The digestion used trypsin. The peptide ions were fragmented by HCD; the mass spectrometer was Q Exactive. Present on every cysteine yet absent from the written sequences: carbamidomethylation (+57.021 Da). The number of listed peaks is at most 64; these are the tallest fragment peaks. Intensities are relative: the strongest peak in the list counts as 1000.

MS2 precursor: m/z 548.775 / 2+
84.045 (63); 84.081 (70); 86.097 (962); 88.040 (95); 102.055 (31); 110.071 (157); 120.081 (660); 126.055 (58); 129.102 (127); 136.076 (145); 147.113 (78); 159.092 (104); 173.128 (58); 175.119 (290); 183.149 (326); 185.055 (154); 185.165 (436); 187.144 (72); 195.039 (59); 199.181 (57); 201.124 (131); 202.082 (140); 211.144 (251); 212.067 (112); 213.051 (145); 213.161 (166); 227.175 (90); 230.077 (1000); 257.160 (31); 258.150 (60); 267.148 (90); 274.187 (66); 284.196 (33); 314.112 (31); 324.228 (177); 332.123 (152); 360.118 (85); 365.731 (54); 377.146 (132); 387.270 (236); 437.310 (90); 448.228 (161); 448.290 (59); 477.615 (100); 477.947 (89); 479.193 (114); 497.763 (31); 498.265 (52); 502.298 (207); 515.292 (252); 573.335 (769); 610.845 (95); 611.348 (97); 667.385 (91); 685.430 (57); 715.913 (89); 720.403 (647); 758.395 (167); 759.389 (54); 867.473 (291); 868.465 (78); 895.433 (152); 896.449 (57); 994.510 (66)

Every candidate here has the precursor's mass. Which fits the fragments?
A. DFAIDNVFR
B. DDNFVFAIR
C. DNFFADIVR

C (DNFFADIVR).

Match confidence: confident
Identified fragments:
  86.10 L/I immonium
  88.04 a1
  120.08 F immonium
  175.12 y1
  185.17 internal-IV-28
  202.08 a2
  212.07 b2-18
  213.05 b2-17
  213.16 internal-IV
  230.08 b2
  257.16 y2-17
  274.19 y2
  360.12 b3-17
  377.15 b3
  387.27 y3
  502.30 y4
  573.34 y5
  720.40 y6
  867.47 y7